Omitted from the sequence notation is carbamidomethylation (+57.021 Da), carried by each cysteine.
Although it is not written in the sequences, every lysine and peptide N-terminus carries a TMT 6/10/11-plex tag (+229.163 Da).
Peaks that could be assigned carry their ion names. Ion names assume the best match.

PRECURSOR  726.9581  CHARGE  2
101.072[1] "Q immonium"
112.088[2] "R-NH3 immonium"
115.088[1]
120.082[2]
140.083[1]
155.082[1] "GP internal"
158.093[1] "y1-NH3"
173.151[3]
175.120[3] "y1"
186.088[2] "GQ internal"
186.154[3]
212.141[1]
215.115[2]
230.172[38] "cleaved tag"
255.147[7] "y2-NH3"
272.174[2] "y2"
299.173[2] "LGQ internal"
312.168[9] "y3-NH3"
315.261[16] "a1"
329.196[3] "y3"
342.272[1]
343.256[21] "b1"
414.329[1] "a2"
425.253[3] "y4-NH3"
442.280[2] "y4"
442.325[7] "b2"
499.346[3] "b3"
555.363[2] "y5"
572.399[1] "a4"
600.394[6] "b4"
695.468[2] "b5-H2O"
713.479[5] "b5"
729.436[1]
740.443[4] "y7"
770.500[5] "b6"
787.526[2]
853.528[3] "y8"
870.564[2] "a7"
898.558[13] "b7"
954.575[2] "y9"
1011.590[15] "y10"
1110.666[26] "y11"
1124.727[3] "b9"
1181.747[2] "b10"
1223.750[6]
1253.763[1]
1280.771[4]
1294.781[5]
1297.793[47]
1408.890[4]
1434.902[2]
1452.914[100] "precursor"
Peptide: IVGTLGQILGPR
Certainty: firm, 99%
Modified residues: only the fixed ones
Molecular formula: C63[13C]4H118N17[15N]O17
Monoisotopic mass: 1451.9027 Da
Backbone bonds with an ion: 11 of 11
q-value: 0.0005
From protein: Large ribosomal subunit protein uL1 (rplA, Q0K603)
Residues: 123-134
Organism: Cupriavidus necator

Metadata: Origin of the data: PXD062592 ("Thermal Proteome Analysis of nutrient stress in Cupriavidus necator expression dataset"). Source organism: Cupriavidus necator H16. Experimental condition: strain: H16; material: cells. Digestion enzyme: trypsin. These spectra were measured on Q Exactive. The peak lists were processed by MaxQuant, which moves fragments of known charge to their 1+ m/z.